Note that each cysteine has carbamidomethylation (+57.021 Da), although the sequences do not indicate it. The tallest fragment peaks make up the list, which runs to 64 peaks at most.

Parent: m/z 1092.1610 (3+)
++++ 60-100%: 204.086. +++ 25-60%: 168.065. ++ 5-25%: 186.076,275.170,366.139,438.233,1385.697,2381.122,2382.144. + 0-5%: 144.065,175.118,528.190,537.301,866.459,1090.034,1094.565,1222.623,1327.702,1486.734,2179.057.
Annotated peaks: no ion series assigned
Best match: unknown
Observed mass: 3273.461 Da

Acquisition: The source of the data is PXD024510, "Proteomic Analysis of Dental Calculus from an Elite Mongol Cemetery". The analysed material came from Homo sapiens. Sample conditions: material: dental calculus (archaeological); extract: SP3 protein extraction, trypsin digest. For digestion, trypsin was used. What were the spectra measured on? Q Exactive.